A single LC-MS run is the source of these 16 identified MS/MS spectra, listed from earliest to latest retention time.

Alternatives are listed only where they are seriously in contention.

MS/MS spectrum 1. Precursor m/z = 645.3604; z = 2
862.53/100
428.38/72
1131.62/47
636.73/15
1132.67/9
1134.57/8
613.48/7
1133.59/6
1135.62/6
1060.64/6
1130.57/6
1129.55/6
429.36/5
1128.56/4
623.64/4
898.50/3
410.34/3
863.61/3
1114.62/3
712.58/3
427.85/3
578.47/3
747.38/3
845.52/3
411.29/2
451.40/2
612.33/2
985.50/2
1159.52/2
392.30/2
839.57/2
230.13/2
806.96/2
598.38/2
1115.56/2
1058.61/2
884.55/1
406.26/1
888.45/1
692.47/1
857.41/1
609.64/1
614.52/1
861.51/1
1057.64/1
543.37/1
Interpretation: (tmtpro)-TNNIDPVGR, high, 99%
Interpreted peaks:
* 410.34 = y4-H2O+
* 428.38 = y4+
* 429.36 = y4+ M+1
* 747.38 = b4+
* 845.52 = b5-NH3+
* 862.53 = b5+
* 863.61 = b5+ M+1
* 1058.61 = b7+

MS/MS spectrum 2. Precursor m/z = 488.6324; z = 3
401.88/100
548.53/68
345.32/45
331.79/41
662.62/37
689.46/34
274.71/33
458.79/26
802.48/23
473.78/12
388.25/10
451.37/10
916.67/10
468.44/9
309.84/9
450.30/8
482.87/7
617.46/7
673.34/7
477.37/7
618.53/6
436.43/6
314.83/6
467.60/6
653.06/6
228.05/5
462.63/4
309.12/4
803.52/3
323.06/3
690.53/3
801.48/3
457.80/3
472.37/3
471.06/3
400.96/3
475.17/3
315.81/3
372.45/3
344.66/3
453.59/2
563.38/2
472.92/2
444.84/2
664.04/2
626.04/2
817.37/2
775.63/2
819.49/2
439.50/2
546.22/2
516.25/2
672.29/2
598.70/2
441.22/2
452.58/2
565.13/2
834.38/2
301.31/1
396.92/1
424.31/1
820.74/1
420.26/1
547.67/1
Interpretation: (tmtpro)-ANQAINPK(tmtpro), high, 99%
Interpreted peaks:
* 274.71 = y2++
* 309.84 = b3++
* 331.79 = y3++
* 345.32 = b4++
* 388.25 = y4++
* 401.88 = b5++
* 451.37 = y1+
* 458.79 = b6++
* 472.37 = b2-H2O+
* 548.53 = y2+
* 662.62 = y3+
* 689.46 = b4+
* 690.53 = b4+ M+1
* 802.48 = b5+
* 803.52 = b5+ M+1
* 916.67 = b6+

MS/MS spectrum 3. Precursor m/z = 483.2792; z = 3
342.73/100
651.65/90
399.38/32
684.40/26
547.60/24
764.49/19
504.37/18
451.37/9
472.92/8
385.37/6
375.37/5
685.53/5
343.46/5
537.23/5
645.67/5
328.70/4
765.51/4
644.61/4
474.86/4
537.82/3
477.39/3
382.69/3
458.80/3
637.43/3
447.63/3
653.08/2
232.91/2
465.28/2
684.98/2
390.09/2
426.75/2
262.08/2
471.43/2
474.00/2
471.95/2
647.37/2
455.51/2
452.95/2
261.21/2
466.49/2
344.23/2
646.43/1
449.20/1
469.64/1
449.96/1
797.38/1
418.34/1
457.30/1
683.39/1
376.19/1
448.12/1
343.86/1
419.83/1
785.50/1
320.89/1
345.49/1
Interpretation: (tmtpro)-IEHIFEISR, high, 99%
Interpreted peaks:
* 342.73 = b3++
* 375.37 = y3+
* 376.19 = y3+ M+1
* 399.38 = b4++
* 451.37 = y7++
* 472.92 = b5++
* 504.37 = y4+
* 547.60 = b2+
* 637.43 = b8++
* 651.65 = y5+
* 684.40 = b3+
* 764.49 = y6+
* 765.51 = y6+ M+1

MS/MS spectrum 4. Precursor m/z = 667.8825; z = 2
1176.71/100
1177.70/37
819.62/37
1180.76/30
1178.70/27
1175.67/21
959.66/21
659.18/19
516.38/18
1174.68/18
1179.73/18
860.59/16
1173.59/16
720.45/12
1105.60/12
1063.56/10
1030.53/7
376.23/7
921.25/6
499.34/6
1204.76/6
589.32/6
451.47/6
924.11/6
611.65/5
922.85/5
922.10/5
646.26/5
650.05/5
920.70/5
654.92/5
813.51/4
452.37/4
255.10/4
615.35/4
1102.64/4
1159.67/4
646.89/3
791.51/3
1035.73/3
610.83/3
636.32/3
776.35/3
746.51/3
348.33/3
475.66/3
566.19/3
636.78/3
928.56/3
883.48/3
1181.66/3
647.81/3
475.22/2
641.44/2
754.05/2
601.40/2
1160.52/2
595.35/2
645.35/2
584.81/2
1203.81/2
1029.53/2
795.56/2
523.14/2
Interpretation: (tmtpro)-AVNMVPFPR, high, 99%
Interpreted peaks:
* 348.33 = a1+
* 376.23 = b1+
* 499.34 = y4-NH3+
* 516.38 = y4+
* 589.32 = b3+
* 615.35 = y5+
* 659.18 = precursor-H2O++
* 720.45 = b4+
* 746.51 = y6+
* 791.51 = a5+
* 819.62 = b5+
* 860.59 = y7+
* 959.66 = y8+
* 1063.56 = b7+

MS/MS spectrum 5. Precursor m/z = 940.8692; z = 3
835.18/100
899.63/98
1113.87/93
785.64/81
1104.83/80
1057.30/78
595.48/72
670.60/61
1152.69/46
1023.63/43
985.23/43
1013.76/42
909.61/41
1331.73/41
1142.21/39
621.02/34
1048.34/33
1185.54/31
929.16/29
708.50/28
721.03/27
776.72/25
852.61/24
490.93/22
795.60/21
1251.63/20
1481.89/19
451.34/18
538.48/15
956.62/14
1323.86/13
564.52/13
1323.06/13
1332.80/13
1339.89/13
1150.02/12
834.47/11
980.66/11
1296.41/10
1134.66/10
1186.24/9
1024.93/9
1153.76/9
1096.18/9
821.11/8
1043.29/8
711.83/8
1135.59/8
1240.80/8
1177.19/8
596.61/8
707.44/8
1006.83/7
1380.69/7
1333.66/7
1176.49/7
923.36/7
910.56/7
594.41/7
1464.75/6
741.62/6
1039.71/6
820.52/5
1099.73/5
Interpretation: (tmtpro)-K(tmtpro)GADFLVTEVENGGSLGSK(tmtpro), high, 99%
Interpreted peaks:
* 451.34 = y1+
* 490.93 = b4++
* 538.48 = y2+
* 564.52 = b5++
* 595.48 = y3+
* 596.61 = y3+ M+1
* 621.02 = b6++
* 670.60 = b7++
* 708.50 = y4+
* 721.03 = b8++
* 741.62 = y12++
* 785.64 = b9++
* 795.60 = y5+
* 835.18 = b10++
* 852.61 = y6+
* 899.63 = b11++
* 909.61 = y7+
* 910.56 = y7+ M+1
* 956.62 = b12++
* 980.66 = b4+
* 985.23 = b13++
* 1013.76 = b14++
* 1023.63 = y8+
* 1048.34 = b15-H2O++
* 1057.30 = b15++
* 1099.73 = a5+
* 1104.83 = b16-H2O++
* 1113.87 = b16++
* 1134.66 = y9-H2O+
* 1135.59 = y9-H2O+ M+1
* 1142.21 = b17++
* 1152.69 = y9+
* 1153.76 = y9+ M+1
* 1185.54 = b18++
* 1240.80 = b6+
* 1251.63 = y10+
* 1339.89 = b7+
* 1380.69 = y11+
* 1464.75 = y12-NH3+
* 1481.89 = y12+

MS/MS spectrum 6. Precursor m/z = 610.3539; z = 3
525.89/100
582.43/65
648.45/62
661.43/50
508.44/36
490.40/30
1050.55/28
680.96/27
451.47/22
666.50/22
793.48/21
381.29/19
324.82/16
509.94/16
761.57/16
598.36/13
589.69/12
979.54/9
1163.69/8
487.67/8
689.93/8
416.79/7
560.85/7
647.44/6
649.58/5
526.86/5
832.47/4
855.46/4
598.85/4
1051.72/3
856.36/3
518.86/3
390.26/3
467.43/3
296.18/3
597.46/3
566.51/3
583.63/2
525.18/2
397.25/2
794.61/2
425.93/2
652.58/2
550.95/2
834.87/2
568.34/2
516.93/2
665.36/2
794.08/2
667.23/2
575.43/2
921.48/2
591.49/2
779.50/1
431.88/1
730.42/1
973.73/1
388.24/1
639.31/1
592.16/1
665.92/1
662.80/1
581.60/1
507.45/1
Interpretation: (tmtpro)-YEPVWAIGTGK(tmtpro), high, 99%
Interpreted peaks:
* 381.29 = y5-H2O++
* 390.26 = y5++
* 397.25 = b4++
* 416.79 = y6-H2O++
* 451.47 = y1+
* 490.40 = y2-H2O+ or b5++
* 508.44 = y2+
* 509.94 = y7-H2O++
* 518.86 = y7++
* 525.89 = b6++
* 582.43 = b7++
* 597.46 = b2+
* 648.45 = y4-H2O+
* 649.58 = y4-H2O+ M+1
* 661.43 = b9++
* 666.50 = y4+
* 680.96 = b10-H2O++
* 689.93 = b10++
* 761.57 = y5-H2O+
* 779.50 = y5+
* 793.48 = b4+
* 832.47 = y6-H2O+
* 979.54 = b5+
* 1050.55 = b6+
* 1051.72 = b6+ M+1
* 1163.69 = b7+

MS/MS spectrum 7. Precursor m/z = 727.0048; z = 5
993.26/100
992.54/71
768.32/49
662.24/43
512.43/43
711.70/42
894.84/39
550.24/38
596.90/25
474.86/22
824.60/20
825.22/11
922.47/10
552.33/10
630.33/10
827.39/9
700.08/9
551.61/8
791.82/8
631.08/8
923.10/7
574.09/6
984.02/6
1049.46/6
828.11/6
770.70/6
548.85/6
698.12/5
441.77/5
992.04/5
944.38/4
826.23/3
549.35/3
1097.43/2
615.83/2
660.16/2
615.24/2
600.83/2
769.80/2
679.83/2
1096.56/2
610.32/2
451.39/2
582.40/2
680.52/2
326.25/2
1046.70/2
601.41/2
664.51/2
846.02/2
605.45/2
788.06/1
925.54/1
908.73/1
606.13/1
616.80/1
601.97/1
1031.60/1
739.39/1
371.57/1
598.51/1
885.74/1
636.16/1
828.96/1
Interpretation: (tmtpro)-HIADLAGNPEVILPVPAFNVIN(deam)GGSHAGNK(tmtpro), fairly high, 85%; or (tmtpro)-HIADLAGNPEVILPVPAFNVINGGSHAGN(deam)K(tmtpro), very low, 10%
The peaks do not settle the modification site.
Interpreted peaks, assuming the first:
* 548.85 = b8++
* 574.09 = y9++
* 596.90 = y15+++
* 630.33 = y10++
* 662.24 = y17+++ or b10++
* 700.08 = y18+++
* 711.70 = b11++
* 768.32 = b12++
* 770.70 = y20+++
* 824.60 = b13++
* 894.84 = y15++
* 922.47 = b15++
* 992.54 = y17++

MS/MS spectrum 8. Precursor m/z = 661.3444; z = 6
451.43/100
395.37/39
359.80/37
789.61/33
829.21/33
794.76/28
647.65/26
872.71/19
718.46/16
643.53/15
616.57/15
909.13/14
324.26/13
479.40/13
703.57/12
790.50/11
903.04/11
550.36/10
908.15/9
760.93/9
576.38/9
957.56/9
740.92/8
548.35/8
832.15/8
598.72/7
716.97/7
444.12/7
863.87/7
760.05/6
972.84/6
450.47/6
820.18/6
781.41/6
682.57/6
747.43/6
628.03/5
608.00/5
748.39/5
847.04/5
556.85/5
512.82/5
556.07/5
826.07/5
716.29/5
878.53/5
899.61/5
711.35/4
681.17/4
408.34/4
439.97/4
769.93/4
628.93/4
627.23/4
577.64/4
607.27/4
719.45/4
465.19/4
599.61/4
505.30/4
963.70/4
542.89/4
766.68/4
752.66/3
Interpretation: (tmtpro)-AEAAAAPAPAAGPGQMSFTFASPTQVFFDSANVK(tmtpro), fairly high, 90%
Interpreted peaks:
* 359.80 = b5++
* 395.37 = b6++
* 451.43 = y1+
* 479.40 = b8++
* 505.30 = b2+
* 548.35 = a3+
* 550.36 = y2+
* 576.38 = b3+
* 616.57 = y8++
* 647.65 = b4+ or y3-NH3+
* 718.46 = b5+
* 719.45 = b5+ M+1
* 789.61 = b6+
* 790.50 = b6+ M+1
* 829.21 = y12++
* 872.71 = y13++
* 908.15 = y14++
* 957.56 = b8+

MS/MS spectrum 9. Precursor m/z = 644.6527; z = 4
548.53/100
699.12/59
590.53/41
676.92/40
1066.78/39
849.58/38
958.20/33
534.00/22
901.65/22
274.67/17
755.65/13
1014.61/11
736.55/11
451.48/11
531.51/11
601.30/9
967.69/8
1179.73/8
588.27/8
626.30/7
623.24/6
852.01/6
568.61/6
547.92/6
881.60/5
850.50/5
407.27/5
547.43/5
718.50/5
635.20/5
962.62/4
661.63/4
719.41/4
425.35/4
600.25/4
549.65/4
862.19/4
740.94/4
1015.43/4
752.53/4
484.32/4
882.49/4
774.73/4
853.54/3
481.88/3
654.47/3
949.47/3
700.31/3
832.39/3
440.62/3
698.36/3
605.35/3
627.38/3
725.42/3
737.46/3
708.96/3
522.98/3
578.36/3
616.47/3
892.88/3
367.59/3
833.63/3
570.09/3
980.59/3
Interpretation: LLGGVTIAQGGVLPNIQAVLLPK(tmtpro), high, 99%
Interpreted peaks:
* 274.67 = y2++
* 451.48 = y1+
* 531.51 = y2-NH3+
* 534.00 = b12++
* 548.53 = y2+
* 549.65 = y2+ M+1
* 590.53 = b13++
* 654.47 = b7+
* 661.63 = y3+
* 699.12 = y10++
* 752.53 = b16++
* 755.65 = y11++
* 774.73 = y4+
* 853.54 = b9+
* 862.19 = y14++
* 901.65 = b19++
* 958.20 = b20++
* 967.69 = b11+
* 1014.61 = b21++
* 1066.78 = b12+

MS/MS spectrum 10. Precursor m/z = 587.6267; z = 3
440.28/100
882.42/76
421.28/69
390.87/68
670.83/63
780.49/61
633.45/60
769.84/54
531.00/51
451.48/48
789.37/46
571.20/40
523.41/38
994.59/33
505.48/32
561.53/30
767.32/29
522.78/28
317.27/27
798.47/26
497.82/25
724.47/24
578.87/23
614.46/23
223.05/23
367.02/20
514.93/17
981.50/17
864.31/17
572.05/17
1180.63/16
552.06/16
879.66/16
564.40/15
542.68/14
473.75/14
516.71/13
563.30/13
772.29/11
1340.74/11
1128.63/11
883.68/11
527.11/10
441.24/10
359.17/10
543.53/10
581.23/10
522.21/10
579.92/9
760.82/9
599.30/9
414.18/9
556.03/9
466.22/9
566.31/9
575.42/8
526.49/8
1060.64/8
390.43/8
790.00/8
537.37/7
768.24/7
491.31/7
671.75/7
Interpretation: (tmtpro)-SIQFVDWC(cam)PTGF, high, 99%
Interpreted peaks:
* 223.05 = y2+
* 317.27 = b3++
* 390.87 = b4++
* 421.28 = y4+
* 440.28 = b5++
* 491.31 = y8++
* 497.82 = b6++
* 505.48 = b2+
* 563.30 = y5-H2O+
* 581.23 = y5+
* 633.45 = b3+
* 670.83 = b8++
* 767.32 = y6+
* 768.24 = y6+ M+1
* 769.84 = b10++
* 780.49 = b4+
* 789.37 = b11-H2O++
* 798.47 = b11++
* 879.66 = b5+
* 882.42 = y7+
* 981.50 = y8+
* 994.59 = b6+
* 1128.63 = y9+
* 1180.63 = b7+
* 1340.74 = b8+

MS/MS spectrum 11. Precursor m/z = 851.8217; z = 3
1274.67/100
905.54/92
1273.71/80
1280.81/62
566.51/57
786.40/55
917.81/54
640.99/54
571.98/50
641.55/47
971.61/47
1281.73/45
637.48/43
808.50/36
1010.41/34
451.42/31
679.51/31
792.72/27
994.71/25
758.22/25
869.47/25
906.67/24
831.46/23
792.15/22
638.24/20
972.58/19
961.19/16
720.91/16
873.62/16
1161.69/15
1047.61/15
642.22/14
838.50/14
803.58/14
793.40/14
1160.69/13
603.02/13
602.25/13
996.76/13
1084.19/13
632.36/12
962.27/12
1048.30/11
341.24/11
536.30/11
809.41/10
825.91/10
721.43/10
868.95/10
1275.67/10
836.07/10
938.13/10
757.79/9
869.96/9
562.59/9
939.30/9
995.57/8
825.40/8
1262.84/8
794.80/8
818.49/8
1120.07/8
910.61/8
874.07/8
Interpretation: (tmtpro)-MELNLPTGIPIVYELDK(tmtpro), high, 99%
Interpreted peaks:
* 451.42 = y1+
* 566.51 = y2+
* 571.98 = b8-H2O++
* 637.48 = b9++
* 640.99 = y8++
* 679.51 = y3+
* 792.15 = b12++
* 808.50 = y4+
* 809.41 = y4+ M+1
* 873.62 = b13++
* 905.54 = b5+
* 906.67 = b5+ M+1
* 938.13 = b14++
* 971.61 = y5+
* 972.58 = y5+ M+1
* 994.71 = b15++
* 1160.69 = b8+
* 1262.84 = y8-H2O+
* 1273.71 = b9+
* 1280.81 = y8+
* 1281.73 = y8+ M+1

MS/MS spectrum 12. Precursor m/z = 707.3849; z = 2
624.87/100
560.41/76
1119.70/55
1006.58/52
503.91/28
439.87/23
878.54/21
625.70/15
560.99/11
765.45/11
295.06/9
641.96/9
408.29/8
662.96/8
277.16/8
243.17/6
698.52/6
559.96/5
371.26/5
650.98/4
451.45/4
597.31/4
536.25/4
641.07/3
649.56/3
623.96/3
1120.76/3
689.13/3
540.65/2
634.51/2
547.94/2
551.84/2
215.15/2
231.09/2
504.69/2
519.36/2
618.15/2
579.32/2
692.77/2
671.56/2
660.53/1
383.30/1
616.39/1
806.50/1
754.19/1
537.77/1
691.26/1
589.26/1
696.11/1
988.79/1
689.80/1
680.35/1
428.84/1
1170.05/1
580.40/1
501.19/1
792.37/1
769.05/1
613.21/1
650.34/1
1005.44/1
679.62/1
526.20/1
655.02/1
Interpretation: (tmtpro)-TIDMLQIEF, high, 99%
Interpreted peaks:
* 277.16 = y2-H2O+
* 295.06 = y2+
* 408.29 = y3+
* 536.25 = y4+
* 634.51 = b3+
* 698.52 = precursor-H2O++
* 765.45 = b4+
* 878.54 = b5+
* 1006.58 = b6+
* 1119.70 = b7+
* 1120.76 = b7+ M+1

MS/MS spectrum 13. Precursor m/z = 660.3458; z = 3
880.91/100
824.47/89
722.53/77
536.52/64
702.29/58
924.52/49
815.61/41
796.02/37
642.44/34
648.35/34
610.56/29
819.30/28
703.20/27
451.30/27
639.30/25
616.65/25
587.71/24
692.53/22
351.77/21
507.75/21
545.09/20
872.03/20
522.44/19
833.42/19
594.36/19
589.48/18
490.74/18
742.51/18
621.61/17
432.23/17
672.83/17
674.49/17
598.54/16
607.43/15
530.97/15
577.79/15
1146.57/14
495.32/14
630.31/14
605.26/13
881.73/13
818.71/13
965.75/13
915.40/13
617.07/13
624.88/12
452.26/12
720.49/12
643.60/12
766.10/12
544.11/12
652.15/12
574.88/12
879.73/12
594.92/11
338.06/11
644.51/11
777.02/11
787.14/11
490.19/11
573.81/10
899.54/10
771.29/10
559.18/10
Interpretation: (tmtpro)-ANPDPNTC(cam)LGVFGLSL, fairly high, 90%
Interpreted peaks:
* 536.52 = y5+
* 674.49 = y7-H2O+ or a4+
* 692.53 = y7+
* 702.29 = b4+
* 703.20 = b4+ M+1
* 722.53 = b11++
* 796.02 = b12++
* 815.61 = b13-H2O++
* 824.47 = b13++
* 880.91 = b14++
* 924.52 = b15++
* 965.75 = y9+

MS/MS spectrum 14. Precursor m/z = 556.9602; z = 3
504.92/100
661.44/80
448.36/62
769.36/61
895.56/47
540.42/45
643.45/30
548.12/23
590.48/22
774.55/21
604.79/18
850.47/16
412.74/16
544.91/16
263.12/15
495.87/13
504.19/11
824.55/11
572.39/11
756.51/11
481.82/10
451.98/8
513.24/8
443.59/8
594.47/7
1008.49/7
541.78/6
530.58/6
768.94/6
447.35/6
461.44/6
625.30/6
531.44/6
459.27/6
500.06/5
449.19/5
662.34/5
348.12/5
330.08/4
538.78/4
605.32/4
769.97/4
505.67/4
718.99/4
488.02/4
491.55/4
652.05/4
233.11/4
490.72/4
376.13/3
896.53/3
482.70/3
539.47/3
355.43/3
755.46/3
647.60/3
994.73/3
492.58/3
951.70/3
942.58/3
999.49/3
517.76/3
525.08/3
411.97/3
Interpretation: (tmtpro)-AAFDDAIAELDTL, high, 99%
Interpreted peaks:
* 447.35 = b2+
* 448.36 = b6++
* 461.44 = y4+
* 495.87 = b7-H2O++
* 504.92 = b7++
* 540.42 = b8++
* 572.39 = y5-H2O+
* 590.48 = y5+
* 594.47 = b3+
* 604.79 = b9++
* 643.45 = y6-H2O+
* 661.44 = y6+ or b10++
* 718.99 = b11++
* 756.51 = y7-H2O+
* 769.36 = b12++
* 774.55 = y7+
* 824.55 = b5+
* 895.56 = b6+
* 896.53 = b6+ M+1
* 942.58 = y9-H2O+

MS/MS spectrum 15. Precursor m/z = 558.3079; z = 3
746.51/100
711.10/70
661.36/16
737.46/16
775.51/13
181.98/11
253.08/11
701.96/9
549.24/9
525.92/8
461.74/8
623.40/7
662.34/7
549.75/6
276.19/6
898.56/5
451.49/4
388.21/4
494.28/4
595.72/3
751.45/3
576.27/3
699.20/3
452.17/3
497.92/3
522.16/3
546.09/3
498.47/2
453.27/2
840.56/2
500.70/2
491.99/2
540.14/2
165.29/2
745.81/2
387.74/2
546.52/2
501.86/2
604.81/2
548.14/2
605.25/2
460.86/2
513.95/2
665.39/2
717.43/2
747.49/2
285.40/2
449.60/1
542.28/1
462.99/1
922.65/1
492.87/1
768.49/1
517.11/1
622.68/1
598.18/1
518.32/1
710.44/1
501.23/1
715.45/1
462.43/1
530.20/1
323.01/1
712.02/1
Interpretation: (tmtpro)-LDEIFQTGLVAY, fairly high, 90%
Interpreted peaks:
* 181.98 = y1+
* 253.08 = y2+
* 461.74 = b5++
* 525.92 = b6++
* 576.27 = b7++
* 623.40 = y6+
* 661.36 = b9++
* 701.96 = b10-H2O++
* 711.10 = b10++
* 737.46 = b11-H2O++
* 746.51 = b11++
* 751.45 = y7+
* 775.51 = b4+
* 898.56 = y8+

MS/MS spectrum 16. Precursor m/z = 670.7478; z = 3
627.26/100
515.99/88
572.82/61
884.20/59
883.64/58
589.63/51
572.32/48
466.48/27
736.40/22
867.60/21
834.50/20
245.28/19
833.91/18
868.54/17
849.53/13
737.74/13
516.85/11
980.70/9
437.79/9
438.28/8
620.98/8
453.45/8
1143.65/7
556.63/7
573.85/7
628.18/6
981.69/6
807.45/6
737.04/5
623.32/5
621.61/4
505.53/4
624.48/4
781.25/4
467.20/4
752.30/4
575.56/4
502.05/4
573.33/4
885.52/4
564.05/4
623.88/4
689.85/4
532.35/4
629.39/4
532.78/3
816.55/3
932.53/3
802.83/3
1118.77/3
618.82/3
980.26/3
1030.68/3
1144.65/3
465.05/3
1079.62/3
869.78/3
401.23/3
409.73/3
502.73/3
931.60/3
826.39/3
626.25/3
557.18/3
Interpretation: (tmtpro)-VTIAQGGVLPNIQAVLL, fairly high, 90%
Interpreted peaks:
* 245.28 = y2+
* 437.79 = b6++
* 466.48 = b7++
* 505.53 = b2+
* 515.99 = b8++
* 572.82 = b9++
* 620.98 = b10++
* 833.91 = b14++
* 867.60 = y8+
* 883.64 = b15++
* 931.60 = b7+
* 980.70 = y9+
* 981.69 = y9+ M+1
* 1030.68 = b8+
* 1079.62 = y10+
* 1143.65 = b9+
* 1144.65 = b9+ M+1

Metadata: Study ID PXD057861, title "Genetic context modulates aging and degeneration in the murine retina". The biological material was derived from Mus musculus. Conditions of this sample: material: retina; mixed conditions: nine mouse strains at 4, 12 and 18 months, both sexes, plus pooled carrier channel. Enzymatic digestion was performed using trypsin. Acquisition: CID on Orbitrap Eclipse. Expect fragment mass errors of up to 0.5 m/z.